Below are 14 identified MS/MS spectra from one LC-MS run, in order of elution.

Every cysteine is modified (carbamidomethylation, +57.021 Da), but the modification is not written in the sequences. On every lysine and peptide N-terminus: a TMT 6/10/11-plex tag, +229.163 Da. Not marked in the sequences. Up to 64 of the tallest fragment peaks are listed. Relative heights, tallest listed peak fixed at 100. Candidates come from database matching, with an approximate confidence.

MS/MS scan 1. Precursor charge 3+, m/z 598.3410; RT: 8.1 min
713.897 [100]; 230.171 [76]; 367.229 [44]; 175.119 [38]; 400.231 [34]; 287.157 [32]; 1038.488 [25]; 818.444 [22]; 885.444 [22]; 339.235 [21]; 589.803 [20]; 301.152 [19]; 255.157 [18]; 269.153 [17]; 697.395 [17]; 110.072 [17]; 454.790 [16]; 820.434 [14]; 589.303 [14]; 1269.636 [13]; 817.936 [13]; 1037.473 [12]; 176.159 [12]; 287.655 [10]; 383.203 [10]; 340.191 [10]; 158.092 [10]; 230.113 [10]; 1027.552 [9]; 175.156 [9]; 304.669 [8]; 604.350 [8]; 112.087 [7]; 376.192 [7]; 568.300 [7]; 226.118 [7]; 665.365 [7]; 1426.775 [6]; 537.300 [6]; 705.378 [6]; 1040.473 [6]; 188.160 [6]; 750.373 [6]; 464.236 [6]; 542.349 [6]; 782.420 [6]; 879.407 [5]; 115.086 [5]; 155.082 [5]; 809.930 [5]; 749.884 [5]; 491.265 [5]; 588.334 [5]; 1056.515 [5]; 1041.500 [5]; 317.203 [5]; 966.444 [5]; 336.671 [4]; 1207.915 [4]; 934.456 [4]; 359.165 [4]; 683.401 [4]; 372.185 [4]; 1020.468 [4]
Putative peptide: HPSKPSTAEPQR
Conf.: 0.90
Calculated mass: 1791.9997 Da; Bond coverage: 5 of 11; Protein: Family with sequence similarity 193 member B (FAM193B, A0A8V0Y663); Protein positions: 846-857; Measured neutral mass: 1792.001 Da
Peak annotations: immonium H = 110.072; immonium R-NH3 = 112.087; y1-NH3 = 158.092; y1 = 175.119; whole tag = 230.171; a1 = 339.235; b1 = 367.229; y3-NH3 = 383.203; y3 = 400.231; b4^2+ = 454.790; internal-PSK = 542.349; y10^2+ = 665.365; b9^2+ = 697.395; y11-NH3^2+ = 705.378; y11^2+ = 713.897; y8 = 885.444; y11 = 1426.775

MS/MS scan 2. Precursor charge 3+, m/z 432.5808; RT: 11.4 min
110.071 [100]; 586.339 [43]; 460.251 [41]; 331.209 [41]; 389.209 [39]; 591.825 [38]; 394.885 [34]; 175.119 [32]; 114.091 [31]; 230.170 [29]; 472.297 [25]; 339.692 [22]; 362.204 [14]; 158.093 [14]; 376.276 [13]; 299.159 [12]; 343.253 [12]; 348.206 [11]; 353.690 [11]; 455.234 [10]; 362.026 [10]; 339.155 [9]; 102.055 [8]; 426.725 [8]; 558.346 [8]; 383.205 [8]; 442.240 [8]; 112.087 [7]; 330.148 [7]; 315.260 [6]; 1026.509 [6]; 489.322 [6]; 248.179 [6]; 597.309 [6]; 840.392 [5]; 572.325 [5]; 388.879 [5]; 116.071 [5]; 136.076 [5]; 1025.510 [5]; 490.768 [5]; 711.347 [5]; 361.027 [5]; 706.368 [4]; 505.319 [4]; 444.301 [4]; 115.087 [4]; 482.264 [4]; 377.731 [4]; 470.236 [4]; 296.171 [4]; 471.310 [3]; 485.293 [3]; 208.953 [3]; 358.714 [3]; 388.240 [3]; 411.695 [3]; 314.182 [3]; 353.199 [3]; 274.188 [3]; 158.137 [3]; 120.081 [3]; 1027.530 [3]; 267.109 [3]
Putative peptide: ITEMSEK
Conf.: 0.90
Calculated mass: 1294.7208 Da; Bond coverage: 5 of 6; Measured neutral mass: 1294.721 Da
Peak annotations: immonium E = 102.055; whole tag = 230.170; a1 = 315.260; b1 = 343.253; y4-H2O^2+ = 353.199; y4-NH3^2+ = 353.690; y4^2+ = 362.204; y1 = 376.276; y5^2+ = 426.725; b2 = 444.301; y2 = 505.319; y4-NH3 = 706.368

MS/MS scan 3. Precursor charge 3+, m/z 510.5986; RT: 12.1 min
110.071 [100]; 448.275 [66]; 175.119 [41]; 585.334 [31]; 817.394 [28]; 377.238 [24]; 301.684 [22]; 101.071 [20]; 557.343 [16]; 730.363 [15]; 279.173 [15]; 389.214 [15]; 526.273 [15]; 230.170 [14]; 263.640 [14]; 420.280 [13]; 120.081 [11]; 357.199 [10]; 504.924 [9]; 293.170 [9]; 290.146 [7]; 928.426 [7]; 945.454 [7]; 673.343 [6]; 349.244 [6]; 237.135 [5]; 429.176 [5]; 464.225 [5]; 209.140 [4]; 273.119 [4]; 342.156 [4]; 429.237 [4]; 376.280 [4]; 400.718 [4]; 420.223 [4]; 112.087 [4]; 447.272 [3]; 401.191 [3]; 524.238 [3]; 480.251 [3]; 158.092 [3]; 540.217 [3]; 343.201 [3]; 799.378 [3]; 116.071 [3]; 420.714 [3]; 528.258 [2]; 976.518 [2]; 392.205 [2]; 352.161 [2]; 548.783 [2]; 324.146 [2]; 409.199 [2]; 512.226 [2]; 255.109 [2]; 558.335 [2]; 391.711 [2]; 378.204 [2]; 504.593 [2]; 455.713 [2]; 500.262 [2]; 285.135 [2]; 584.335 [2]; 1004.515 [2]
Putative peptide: FAHQSGFHVDR
Conf.: 0.99
Calculated mass: 1528.7738 Da; Bond coverage: 10 of 10; Protein: Isoleucine--tRNA ligase, cytoplasmic (IARS, A0A8V1AAK5); Protein positions: 87-97; Measured neutral mass: 1528.774 Da
Peak annotations: immonium Q = 101.071; immonium H = 110.071; immonium R-NH3 = 112.087; immonium F = 120.081; y1-NH3 = 158.092; y1 = 175.119; internal-HV-CO = 209.140; whole tag = 230.170; internal-HV = 237.135; y4^2+ = 263.640; y2-NH3 = 273.119; internal-FH = 285.135; y2 = 290.146; b3^2+ = 293.170; internal-GFH = 342.156; a1 = 349.244; internal-HVD = 352.161; b4^2+ = 357.199; b1 = 377.238; y3 = 389.214; b5-H2O^2+ = 391.711; b5-NH3^2+ = 392.205; b5^2+ = 400.718; y7^2+ = 409.199; b6-H2O^2+ = 420.223; a2 = 420.280; b6-NH3^2+ = 420.714; b2 = 448.275; y8-H2O^2+ = 464.225; precursor-H2O^3+ = 504.593; precursor-NH3^3+ = 504.924; y4 = 526.273; a3 = 557.343; b3 = 585.334; y5 = 673.343; y6 = 730.363; y7-H2O = 799.378; y7 = 817.394; y8-NH3 = 928.426; y8 = 945.454; a7 = 976.518; b7 = 1004.515

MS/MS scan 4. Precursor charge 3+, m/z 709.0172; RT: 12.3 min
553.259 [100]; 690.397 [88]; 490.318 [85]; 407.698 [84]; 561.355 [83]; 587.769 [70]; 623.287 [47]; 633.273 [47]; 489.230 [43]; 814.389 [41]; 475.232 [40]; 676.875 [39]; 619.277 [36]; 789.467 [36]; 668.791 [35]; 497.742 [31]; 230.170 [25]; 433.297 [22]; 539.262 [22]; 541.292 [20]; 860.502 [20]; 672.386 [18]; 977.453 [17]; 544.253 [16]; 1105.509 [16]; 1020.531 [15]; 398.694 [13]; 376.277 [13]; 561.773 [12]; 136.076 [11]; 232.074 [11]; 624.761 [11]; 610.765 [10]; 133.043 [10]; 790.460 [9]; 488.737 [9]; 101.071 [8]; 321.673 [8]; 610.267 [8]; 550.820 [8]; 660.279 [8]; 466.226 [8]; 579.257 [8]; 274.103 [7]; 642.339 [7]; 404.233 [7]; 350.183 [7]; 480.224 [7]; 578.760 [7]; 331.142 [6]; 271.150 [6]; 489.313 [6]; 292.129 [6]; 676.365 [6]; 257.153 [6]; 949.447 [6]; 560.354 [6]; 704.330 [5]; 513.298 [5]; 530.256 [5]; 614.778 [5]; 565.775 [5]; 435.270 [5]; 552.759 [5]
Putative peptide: SSHTGDYQCAVEAGGK
Conf.: 0.99
Calculated mass: 2124.0312 Da; Bond coverage: 14 of 15; Protein: Platelet endothelial cell adhesion molecule (PECAM1, A0A8V1AN16); Protein positions: 91-106; Measured neutral mass: 2124.030 Da
Peak annotations: immonium Q = 101.071; immonium C(cam) = 133.043; immonium Y = 136.076; whole tag = 230.170; internal-CA = 232.074; b3^2+ = 271.150; internal-TGD = 274.103; internal-YQ = 292.129; b4^2+ = 321.673; internal-CAV = 331.142; b5^2+ = 350.183; y1 = 376.277; b6-H2O^2+ = 398.694; b2 = 404.233; b6^2+ = 407.698; y2 = 433.297; b7-H2O^2+ = 480.224; b7^2+ = 489.230; y3 = 490.318; a3 = 513.298; b3 = 541.292; b8-H2O^2+ = 544.253; b8^2+ = 553.259; y4 = 561.355; b9-NH3^2+ = 624.761; b9^2+ = 633.273; b4 = 642.339; b10-NH3^2+ = 660.279; b10^2+ = 668.791; y5-H2O = 672.386; y5 = 690.397; y6 = 789.467; b6 = 814.389; y7 = 860.502; b7 = 977.453; y8 = 1020.531; b8 = 1105.509

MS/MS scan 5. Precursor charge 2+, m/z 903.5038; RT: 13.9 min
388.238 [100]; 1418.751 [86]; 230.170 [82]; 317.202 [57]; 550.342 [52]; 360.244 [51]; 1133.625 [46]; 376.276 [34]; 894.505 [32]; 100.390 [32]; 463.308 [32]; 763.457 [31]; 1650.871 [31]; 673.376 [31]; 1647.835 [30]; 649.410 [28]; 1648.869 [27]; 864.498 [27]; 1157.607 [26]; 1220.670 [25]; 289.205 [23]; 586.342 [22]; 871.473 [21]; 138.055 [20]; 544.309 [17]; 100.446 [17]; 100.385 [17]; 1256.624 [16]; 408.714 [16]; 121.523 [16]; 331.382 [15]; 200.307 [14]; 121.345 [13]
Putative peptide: SAPTSPTATNVSSK
Conf.: 0.99
Calculated mass: 1804.9936 Da; Bond coverage: 11 of 13; Protein: Inactive tyrosine-protein kinase PEAK1 (PEAK1, A0A8V0ZYR6); Protein positions: 573-586; Measured neutral mass: 1804.993 Da
Peak annotations: whole tag = 230.170; a1 = 289.205; b1 = 317.202; a2 = 360.244; y1 = 376.276; b2 = 388.238; y2 = 463.308; y3 = 550.342; b4 = 586.342; y4 = 649.410; b5 = 673.376; y5 = 763.457; y6 = 864.498; b7 = 871.473; precursor-H2O^2+ = 894.505; y9 = 1133.625; b10 = 1157.607; y10 = 1220.670; y12 = 1418.751

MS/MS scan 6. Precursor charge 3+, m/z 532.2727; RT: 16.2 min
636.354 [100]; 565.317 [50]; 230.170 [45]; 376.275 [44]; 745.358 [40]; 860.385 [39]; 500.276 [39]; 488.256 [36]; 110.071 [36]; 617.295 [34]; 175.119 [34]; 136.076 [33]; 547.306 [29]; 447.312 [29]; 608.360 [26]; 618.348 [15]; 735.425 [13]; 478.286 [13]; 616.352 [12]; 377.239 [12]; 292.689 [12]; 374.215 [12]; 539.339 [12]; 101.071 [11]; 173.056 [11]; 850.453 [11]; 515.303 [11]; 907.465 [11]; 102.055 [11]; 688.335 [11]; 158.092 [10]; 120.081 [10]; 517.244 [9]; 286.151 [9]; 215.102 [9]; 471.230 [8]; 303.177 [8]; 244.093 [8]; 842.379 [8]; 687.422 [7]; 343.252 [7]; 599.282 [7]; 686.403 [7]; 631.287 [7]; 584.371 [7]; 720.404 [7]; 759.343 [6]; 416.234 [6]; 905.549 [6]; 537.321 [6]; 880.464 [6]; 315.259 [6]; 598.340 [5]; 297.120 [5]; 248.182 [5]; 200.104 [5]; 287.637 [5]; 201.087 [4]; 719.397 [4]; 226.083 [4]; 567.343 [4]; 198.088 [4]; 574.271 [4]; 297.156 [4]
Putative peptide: FTSAVDGAENAQR
Conf.: 0.99
Calculated mass: 1593.7950 Da; Bond coverage: 12 of 12; Protein: CAP-Gly domain-containing linker protein 1 (CLIP1, O42184); Protein positions: 844-856; Measured neutral mass: 1593.796 Da
Peak annotations: immonium Q = 101.071; immonium E = 102.055; immonium F = 120.081; y1-NH3 = 158.092; internal-DG = 173.056; y1 = 175.119; internal-AQ = 200.104; internal-AE = 201.087; internal-VD = 215.102; internal-EN-H2O = 226.083; whole tag = 230.170; internal-EN = 244.093; y2-NH3 = 286.151; y2 = 303.177; y3 = 374.215; b1 = 377.239; y4-NH3 = 471.230; b2 = 478.286; y4 = 488.256; a3 = 537.321; b3-H2O = 547.306; b3 = 565.317; a4 = 608.360; y5 = 617.295; b4-H2O = 618.348; b4 = 636.354; y6 = 688.335; b5 = 735.425; y7 = 745.358; y8-H2O = 842.379; b6 = 850.453; y8 = 860.385; b7 = 907.465
Likely co-fragmented peptide: DAVTYTEHAK, charge 3, m/z 531.63; its peaks: y1 = 376.275; b2 = 416.234; y2 = 447.312; b3 = 515.303; y3 = 584.371; b4 = 616.352; b6 = 880.464

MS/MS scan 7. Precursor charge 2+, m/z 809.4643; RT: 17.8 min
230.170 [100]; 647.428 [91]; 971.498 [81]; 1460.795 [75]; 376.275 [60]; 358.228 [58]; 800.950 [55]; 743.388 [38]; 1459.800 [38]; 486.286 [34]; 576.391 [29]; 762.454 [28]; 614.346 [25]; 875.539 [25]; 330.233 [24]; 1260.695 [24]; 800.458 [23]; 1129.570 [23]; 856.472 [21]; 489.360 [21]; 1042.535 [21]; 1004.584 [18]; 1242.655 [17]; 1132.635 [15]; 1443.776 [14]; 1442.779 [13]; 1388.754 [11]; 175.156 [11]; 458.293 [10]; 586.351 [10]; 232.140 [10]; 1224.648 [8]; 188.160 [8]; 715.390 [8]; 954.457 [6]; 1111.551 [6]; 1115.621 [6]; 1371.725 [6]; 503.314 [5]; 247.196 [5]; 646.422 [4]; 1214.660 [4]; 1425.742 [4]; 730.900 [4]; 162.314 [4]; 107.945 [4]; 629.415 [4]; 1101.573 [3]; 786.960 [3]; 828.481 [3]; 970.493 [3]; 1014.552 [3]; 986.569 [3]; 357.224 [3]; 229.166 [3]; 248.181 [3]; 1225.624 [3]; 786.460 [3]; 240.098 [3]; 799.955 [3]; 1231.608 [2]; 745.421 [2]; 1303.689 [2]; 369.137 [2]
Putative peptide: QQQELDASLK
Conf.: 0.99
Calculated mass: 1616.9139 Da; Bond coverage: 9 of 9; Protein: non-specific serine/threonine protein kinase (SLK, E1BQV7); Protein positions: 989-998; Measured neutral mass: 1616.914 Da
Peak annotations: whole tag = 230.170; a1 = 330.233; b1 = 358.228; y1 = 376.275; a2 = 458.293; b2 = 486.286; y2 = 489.360; y3 = 576.391; a3 = 586.351; b3 = 614.346; y4-H2O = 629.415; y4 = 647.428; a4 = 715.390; b4 = 743.388; y5 = 762.454; precursor-H2O^2+ = 800.458; precursor-NH3^2+ = 800.950; a5 = 828.481; b5 = 856.472; y6 = 875.539; b6 = 971.498; y7-H2O = 986.569; y7 = 1004.584; b7 = 1042.535; a8 = 1101.573; b8-H2O = 1111.551; y8-NH3 = 1115.621; b8 = 1129.570; y8 = 1132.635; a9 = 1214.660; b9-H2O = 1224.648; b9-NH3 = 1225.624; b9 = 1242.655; y9 = 1260.695

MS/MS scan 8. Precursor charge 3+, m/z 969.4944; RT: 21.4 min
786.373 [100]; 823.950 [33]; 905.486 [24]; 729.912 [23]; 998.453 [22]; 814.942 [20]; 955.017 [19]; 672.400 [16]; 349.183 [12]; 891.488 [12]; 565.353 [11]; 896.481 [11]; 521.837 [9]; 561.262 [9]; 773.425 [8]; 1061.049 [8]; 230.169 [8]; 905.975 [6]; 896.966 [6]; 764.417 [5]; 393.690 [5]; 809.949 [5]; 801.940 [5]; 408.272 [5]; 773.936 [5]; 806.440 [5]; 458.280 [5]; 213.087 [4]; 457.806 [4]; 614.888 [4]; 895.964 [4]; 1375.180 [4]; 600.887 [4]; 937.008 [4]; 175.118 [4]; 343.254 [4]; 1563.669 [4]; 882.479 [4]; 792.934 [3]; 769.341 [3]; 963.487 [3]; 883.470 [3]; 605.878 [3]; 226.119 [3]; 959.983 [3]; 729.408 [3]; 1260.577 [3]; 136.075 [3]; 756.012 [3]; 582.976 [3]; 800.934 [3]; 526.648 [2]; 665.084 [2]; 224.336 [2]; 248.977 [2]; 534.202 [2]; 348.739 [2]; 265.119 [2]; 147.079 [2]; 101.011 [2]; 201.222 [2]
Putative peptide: IDKVQSVDDSTYVPDPQPDSSR
Conf.: 0.99
Calculated mass: 2905.4711 Da; Bond coverage: 17 of 21; Protein: Sad1 and UNC84 domain containing 1 (SUN1, A0A8V0ZH50); Protein positions: 431-452; Measured neutral mass: 2905.461 Da
Peak annotations: immonium Y = 136.075; y1 = 175.118; internal-PD = 213.087; internal-PQ = 226.119; whole tag = 230.169; internal-TY = 265.119; b1 = 343.254; y3 = 349.183; y7^2+ = 393.690; b3^2+ = 408.272; b4^2+ = 457.806; b2 = 458.280; b5^2+ = 521.837; y5 = 561.262; b6^2+ = 565.353; b7-H2O^2+ = 605.878; b7^2+ = 614.888; b8^2+ = 672.400; b9^2+ = 729.912; b10-H2O^2+ = 764.417; y7-NH3 = 769.341; b10^2+ = 773.425; y7 = 786.373; b11-H2O^2+ = 814.942; b11^2+ = 823.950; b12-H2O^2+ = 896.481; b12-NH3^2+ = 896.966; b12^2+ = 905.486; b13^2+ = 955.017; precursor-H2O^3+ = 963.487; y9 = 998.453; b15^2+ = 1061.049; y11 = 1260.577

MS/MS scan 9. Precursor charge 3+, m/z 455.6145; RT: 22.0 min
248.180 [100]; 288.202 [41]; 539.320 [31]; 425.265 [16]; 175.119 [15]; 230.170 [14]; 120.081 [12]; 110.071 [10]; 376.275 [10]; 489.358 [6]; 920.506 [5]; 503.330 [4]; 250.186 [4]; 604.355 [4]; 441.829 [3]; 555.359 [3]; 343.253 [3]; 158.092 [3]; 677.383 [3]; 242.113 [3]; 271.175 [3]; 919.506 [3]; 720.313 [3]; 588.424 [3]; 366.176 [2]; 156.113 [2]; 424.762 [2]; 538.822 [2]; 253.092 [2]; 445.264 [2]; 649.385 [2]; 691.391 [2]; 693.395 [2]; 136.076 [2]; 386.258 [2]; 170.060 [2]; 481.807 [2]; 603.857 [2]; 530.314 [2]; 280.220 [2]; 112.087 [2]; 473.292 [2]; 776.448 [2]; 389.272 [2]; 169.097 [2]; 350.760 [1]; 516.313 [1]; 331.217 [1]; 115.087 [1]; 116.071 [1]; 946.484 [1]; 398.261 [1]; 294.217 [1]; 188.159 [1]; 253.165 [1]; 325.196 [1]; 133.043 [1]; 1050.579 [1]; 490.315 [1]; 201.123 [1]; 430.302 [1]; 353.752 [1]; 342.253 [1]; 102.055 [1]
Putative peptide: KFDIDIR
Conf.: 0.90
Other contenders: LFKDDIR (prob. 0.05)
Calculated mass: 1363.8229 Da; Bond coverage: 5 of 6; Protein: Phosphatidylinositol-4-phosphate 3-kinase catalytic subunit type 2 beta (PIK3C2B, A0A1D5PQ64); Protein positions: 446-452; Measured neutral mass: 1363.822 Da
Peak annotations (top candidate): immonium R-NH3 = 112.087; immonium F = 120.081; y1-NH3 = 158.092; y1 = 175.119; whole tag = 230.170; y2-NH3 = 271.175; y2 = 288.202; b1^2+ = 294.217; b3^2+ = 425.265; b4-NH3^2+ = 473.292; b4^2+ = 481.807; y4 = 516.313; b5-H2O^2+ = 530.314; b5^2+ = 539.320

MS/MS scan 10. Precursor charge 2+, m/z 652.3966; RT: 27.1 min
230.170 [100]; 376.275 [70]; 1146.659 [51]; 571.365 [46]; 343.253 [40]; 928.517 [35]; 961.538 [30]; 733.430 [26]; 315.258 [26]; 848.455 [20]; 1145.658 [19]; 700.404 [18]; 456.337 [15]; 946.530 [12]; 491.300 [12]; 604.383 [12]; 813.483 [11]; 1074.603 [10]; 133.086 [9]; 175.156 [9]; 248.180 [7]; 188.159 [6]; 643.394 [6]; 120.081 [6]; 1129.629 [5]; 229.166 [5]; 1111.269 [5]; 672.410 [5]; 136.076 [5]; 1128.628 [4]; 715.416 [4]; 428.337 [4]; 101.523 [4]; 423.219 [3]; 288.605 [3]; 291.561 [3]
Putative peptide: LLDELDK
Conf.: 0.90
Other contenders: IIDELDK (prob. 0.10)
Calculated mass: 1302.7801 Da; Bond coverage: 6 of 6; Measured neutral mass: 1302.779 Da
Peak annotations (top candidate): whole tag = 230.170; a1 = 315.258; b1 = 343.253; y1 = 376.275; b2 = 456.337; y2 = 491.300; b3 = 571.365; y3 = 604.383; precursor-H2O^2+ = 643.394; a4 = 672.410; b4 = 700.404; y4-H2O = 715.416; y4 = 733.430; b5 = 813.483; y5 = 848.455; b6 = 928.517; y6 = 961.538

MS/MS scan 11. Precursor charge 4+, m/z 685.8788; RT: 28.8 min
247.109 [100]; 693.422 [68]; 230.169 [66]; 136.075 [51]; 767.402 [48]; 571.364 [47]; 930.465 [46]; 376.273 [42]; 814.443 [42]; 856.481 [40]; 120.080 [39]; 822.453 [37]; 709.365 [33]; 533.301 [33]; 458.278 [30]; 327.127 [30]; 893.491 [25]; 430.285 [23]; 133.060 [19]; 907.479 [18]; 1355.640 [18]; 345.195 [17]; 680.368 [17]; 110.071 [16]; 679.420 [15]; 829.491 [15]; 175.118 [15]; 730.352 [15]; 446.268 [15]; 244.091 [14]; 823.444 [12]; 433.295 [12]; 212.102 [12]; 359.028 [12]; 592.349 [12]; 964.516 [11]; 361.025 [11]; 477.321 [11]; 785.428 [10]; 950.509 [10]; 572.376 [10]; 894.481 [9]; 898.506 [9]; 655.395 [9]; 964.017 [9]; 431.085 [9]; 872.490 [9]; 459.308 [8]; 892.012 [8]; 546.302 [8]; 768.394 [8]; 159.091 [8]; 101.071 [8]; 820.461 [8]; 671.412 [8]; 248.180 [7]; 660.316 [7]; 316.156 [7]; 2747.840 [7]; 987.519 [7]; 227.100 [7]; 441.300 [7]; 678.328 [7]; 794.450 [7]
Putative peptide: DILDQITKPNDVYSFSLASR
Conf.: 0.99
Calculated mass: 2739.4849 Da; Bond coverage: 13 of 19; Protein: OVA (OVA, A0A2H4Y7V4); Protein positions: 86-105; Measured neutral mass: 2739.486 Da
Peak annotations: immonium Q = 101.071; immonium F = 120.080; immonium Y = 136.075; y1 = 175.118; internal-PN = 212.102; whole tag = 230.169; internal-DQ = 244.091; y3-NH3 = 316.156; internal-PND = 327.127; b1 = 345.195; a2 = 430.285; internal-TK-H2O = 441.300; y4 = 446.268; b2 = 458.278; internal-TK = 459.308; y5 = 533.301; b3 = 571.364; y12^2+ = 678.328; y6 = 680.368; b8^2+ = 693.422; y7 = 767.402; b5 = 814.443; b11^2+ = 856.481; y14^2+ = 907.479; y8 = 930.465; y15^2+ = 964.017; y15^2+ isotope = 964.516; y12 = 1355.640

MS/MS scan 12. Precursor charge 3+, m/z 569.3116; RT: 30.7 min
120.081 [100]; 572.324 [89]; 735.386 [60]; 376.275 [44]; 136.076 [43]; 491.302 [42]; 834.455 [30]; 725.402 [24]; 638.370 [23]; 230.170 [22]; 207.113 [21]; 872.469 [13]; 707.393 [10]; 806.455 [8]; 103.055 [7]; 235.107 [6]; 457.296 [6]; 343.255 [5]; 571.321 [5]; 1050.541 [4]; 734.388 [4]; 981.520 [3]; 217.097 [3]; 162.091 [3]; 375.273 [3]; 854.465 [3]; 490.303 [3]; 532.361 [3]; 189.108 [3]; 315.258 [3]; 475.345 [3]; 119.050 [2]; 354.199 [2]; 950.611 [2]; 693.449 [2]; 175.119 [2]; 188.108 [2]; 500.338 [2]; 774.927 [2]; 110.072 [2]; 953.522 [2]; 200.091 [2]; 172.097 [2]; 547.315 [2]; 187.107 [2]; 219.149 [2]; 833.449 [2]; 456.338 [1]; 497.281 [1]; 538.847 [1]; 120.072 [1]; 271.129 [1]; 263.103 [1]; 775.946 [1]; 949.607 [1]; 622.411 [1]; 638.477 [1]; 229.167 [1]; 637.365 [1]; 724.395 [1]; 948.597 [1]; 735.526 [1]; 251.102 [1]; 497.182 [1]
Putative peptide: LNDYVFSFDK
Conf.: 0.99
Calculated mass: 1704.9129 Da; Bond coverage: 9 of 9; Measured neutral mass: 1704.913 Da
Peak annotations: immonium F = 120.081; immonium Y = 136.076; internal-FS-CO = 207.113; internal-FS-H2O = 217.097; whole tag = 230.170; internal-FS = 235.107; internal-FD = 263.103; a1 = 315.258; b1 = 343.255; y4-H2O^2+ = 354.199; y1 = 376.275; b2 = 457.296; y2 = 491.302; b3 = 572.324; y3 = 638.370; y4-H2O = 707.393; y4 = 725.402; b4 = 735.386; a5 = 806.455; b5 = 834.455; y5-H2O = 854.465; y5 = 872.469; y6-H2O = 953.522; b6 = 981.520; b7-H2O = 1050.541

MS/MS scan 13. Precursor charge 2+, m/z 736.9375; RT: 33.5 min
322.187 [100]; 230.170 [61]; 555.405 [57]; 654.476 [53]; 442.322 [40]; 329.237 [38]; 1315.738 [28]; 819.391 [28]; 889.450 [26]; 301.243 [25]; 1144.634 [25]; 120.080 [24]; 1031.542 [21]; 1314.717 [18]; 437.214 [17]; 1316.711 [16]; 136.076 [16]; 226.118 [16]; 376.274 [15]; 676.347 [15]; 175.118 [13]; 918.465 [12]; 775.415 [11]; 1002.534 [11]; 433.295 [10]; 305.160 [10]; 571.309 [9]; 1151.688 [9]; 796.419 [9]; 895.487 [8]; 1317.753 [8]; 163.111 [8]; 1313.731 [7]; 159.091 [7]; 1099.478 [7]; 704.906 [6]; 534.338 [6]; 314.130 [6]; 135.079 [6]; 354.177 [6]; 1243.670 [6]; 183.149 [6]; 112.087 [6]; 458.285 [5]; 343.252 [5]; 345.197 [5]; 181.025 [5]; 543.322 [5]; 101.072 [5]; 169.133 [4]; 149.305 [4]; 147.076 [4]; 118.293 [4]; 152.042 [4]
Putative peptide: VLLVPLGDDFR
Conf.: 0.99
Calculated mass: 1471.8602 Da; Bond coverage: 7 of 10; Protein: Alpha-mannosidase (MAN2A2, A0A8V0X4B9); Protein positions: 416-426; Measured neutral mass: 1471.860 Da
Peak annotations: immonium R-NH3 = 112.087; immonium F = 120.080; y1 = 175.118; whole tag = 230.170; a1 = 301.243; y2-NH3 = 305.160; y2 = 322.187; b1 = 329.237; y3 = 437.214; b2 = 442.322; b3 = 555.405; b4 = 654.476; y7 = 819.391; y8 = 918.465; y9 = 1031.542; y10 = 1144.634; b9 = 1151.688

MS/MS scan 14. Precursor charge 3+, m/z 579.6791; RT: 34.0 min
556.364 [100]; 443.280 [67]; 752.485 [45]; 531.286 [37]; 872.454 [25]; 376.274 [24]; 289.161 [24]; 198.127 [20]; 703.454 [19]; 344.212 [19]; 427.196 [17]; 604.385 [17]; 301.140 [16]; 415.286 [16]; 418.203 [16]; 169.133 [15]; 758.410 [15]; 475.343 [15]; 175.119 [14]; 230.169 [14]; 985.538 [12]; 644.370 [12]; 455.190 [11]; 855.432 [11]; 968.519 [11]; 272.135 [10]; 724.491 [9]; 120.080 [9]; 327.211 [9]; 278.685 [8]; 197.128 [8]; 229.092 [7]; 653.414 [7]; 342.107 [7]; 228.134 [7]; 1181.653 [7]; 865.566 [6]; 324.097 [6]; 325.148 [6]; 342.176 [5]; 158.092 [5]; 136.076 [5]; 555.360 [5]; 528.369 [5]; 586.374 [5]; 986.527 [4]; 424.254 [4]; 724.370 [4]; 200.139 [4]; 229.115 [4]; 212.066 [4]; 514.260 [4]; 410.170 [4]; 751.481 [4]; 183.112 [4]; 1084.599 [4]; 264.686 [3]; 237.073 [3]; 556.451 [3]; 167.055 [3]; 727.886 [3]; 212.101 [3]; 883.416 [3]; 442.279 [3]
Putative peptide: NVLPVLNNLLENR
Conf.: 0.99
Calculated mass: 1736.0148 Da; Bond coverage: 12 of 12; Protein: von Willebrand factor A domain-containing protein 8 (VWA8, A0A8V0XCZ9); Protein positions: 178-190; Measured neutral mass: 1736.015 Da
Peak annotations: y1-NH3 = 158.092; internal-PV-CO = 169.133; y1 = 175.119; internal-PV = 197.128; internal-LN-CO = 200.139; internal-LN = 228.134; internal-NN = 229.092; whole tag = 230.169; y2-NH3 = 272.135; y2 = 289.161; internal-LNN = 342.176; b1 = 344.212; a2 = 415.286; y3 = 418.203; internal-PVLN = 424.254; b2 = 443.280; y4-NH3 = 514.260; a3 = 528.369; y4 = 531.286; b3 = 556.364; y5 = 644.370; b4 = 653.414; a5 = 724.491; b5 = 752.485; y6 = 758.410; y7-NH3 = 855.432; b6 = 865.566; y7 = 872.454; y8-NH3 = 968.519; y8 = 985.538; y9 = 1084.599; y10 = 1181.653

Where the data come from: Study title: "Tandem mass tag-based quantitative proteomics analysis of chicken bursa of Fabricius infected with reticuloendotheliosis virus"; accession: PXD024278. Organism of origin: Gallus gallus. The sample: strain: specific-pathogen-free chicken; material: bursa of Fabricius; fraction: 5. Digestion protease: trypsin. Fragmentation: HCD; instrument: Q Exactive Plus.